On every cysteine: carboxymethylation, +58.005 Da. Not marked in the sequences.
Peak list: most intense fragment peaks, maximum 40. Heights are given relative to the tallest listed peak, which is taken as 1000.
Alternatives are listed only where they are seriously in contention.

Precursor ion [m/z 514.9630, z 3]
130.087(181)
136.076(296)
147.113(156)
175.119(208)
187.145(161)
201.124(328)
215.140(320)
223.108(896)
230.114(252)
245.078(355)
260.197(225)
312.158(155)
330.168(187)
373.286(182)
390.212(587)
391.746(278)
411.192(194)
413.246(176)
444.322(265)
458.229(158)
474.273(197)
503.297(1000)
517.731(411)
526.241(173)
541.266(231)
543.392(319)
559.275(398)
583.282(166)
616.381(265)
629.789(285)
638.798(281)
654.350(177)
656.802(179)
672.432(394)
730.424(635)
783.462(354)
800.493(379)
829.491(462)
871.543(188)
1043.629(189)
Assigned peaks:
147.113: y1 +K
260.197: y2 +L
373.286: y3 +L
187.145: y3²⁺
444.322: y4 +A
543.392: y5 +V
672.432: y6 +E
800.493: y7 +Q
230.114: b2 +TQ
458.229: b4 +LD
559.275: b5 +T
130.087: y1-NH3
783.462: y7-NH3
391.746: y7-H2O²⁺
541.266: b5-H2O
654.350: b6-H2O
312.158: internal LDT-H2O
330.168: internal LDT
Rank 1: TQLDTLAQEVALLK, probability 99%
PTMs: none | Formula: C68H119N17O23 | Calculated monoisotopic mass: 1541.8665 Da | Matched intensity: 36% | Bonds covered: 10 of 13 | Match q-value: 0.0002 | Order not shown by the fragments: T1-Q2, L3-D4, L6-A7
Likely interfering peptide: GVDEVTIVNILTNR/3 at m/z 514.95, with y1 175.119, y3 390.212, y4 503.297, y5 616.381, y6 730.424, y7 829.491, y9 1043.629

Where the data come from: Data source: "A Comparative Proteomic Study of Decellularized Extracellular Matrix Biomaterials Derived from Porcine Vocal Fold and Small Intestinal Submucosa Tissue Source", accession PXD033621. Source species: Sus scrofa. Sample conditions: material: vocal fold; treatment: decellularized. The peptides come from proteins digested with trypsin. Note that the instrument was Orbitrap Fusion.